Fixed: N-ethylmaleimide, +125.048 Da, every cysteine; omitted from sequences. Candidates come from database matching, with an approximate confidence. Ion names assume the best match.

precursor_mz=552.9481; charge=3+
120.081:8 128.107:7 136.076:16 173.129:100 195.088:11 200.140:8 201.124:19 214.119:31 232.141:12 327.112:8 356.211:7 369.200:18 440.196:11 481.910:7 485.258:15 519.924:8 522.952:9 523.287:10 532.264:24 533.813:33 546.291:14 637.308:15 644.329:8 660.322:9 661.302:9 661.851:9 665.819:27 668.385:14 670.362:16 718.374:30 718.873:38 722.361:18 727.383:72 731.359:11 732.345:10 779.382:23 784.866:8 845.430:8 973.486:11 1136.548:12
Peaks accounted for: 232.141 = y2 +GR, 369.200 = y3 +H, 532.264 = y4 +Y, 661.302 = y5 +Q[Deamidated], 732.345 = y6 +A, 845.430 = y7 +L, 973.486 = y8 +Q, 1136.548 = y9 +Y, 637.308 = y10++ +H, 665.819 = y11++ +G, 722.361 = y12++ +I, 481.910 = y12+++, 779.382 = y13++ +N, 519.924 = y13+++, 214.119 = b2 +VN, 136.076 = Imm-Y
Peptide: VNIGHYQLAQ[Deamidated]YHGR 0.85 / VNIGHYQ[Deamidated]LAQYHGR 0.05
Positional isomers that this scan does not fully resolve.
Mods: deamidation on Q10
Chemical formula: C74H109N23O21
Precursor mass error: +3.4 ppm
Share of listed intensity explained: 34%
Measured neutral mass: 1655.822 Da
Order taken from the database: G13-R14

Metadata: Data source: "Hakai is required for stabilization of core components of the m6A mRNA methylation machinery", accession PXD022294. Taxonomy: Drosophila melanogaster. Recorded for this sample: strain: S2R+; material: cells; silac mix: Hakai knockdown (heavy) vs lacZ control knockdown (light), forward. The protein sample was treated with trypsin for digestion. Acquired on Q Exactive Plus with HCD.